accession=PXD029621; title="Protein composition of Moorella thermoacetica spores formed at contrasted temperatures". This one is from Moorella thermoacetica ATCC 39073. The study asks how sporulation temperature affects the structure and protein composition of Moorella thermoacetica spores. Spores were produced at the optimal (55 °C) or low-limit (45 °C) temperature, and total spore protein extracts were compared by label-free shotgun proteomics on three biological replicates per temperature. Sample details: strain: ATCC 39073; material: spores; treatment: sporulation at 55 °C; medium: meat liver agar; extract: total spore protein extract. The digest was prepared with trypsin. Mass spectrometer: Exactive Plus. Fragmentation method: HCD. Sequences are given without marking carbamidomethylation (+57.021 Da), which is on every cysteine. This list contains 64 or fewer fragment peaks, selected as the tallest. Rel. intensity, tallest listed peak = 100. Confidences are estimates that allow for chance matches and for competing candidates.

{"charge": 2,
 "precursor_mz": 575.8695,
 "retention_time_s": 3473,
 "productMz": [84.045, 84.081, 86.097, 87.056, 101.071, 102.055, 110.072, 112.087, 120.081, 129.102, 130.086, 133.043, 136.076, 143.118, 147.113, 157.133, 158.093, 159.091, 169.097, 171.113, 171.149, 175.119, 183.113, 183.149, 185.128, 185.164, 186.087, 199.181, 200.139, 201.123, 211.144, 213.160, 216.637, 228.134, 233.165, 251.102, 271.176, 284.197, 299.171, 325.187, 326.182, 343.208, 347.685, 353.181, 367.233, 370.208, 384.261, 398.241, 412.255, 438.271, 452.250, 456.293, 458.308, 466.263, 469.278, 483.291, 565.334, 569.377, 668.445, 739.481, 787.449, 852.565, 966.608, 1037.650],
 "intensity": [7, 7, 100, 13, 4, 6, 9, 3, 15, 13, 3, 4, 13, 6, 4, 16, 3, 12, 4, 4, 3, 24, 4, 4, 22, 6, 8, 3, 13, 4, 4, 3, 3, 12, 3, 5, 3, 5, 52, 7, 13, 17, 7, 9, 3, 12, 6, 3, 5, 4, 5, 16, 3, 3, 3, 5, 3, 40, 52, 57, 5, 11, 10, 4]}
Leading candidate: IANLAVIIPAR 99%
Calculated monoisotopic mass: 1149.7234 Da
Precursor error: +0.9 ppm
Matched intensity: 77%
Bond coverage: 9 of 10
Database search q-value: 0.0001
From protein: Large ribosomal subunit protein bL25 (rplY, Q2RMC2)
Species: Moorella thermoacetica
Stretches of unproven order: P9-A10
Peak labels: {"imm. L/I": 86.097, "y7": 739.481, "y6": 668.445, "b3": 299.171, "y5": 569.377, "y1": 175.119, "b2": 185.128, "y3": 343.208, "a2": 157.133, "y4": 456.293, "imm. N": 87.056, "int(NL-CO)": 200.139, "y3-NH3": 326.182, "int(NL)": 228.134, "int(ANLA)": 370.208, "y8": 852.565, "y9": 966.608, "int(AN)": 186.087, "int(VI-CO)": 185.164, "a4": 384.261, "int(AV-CO)": 143.118, "b4": 412.255, "b5": 483.291, "int(LAV)": 284.197, "int(AV)": 171.113, "y10": 1037.650, "int(IP-CO)": 183.149, "int(PA)": 169.097, "int(IP)": 211.144, "imm. R-NH3": 112.087, "y1-NH3": 158.093, "int(VI)": 213.160, "b5-NH3": 466.263, "a3": 271.176, "int(NLAV)": 398.241, "b6-NH3": 565.334}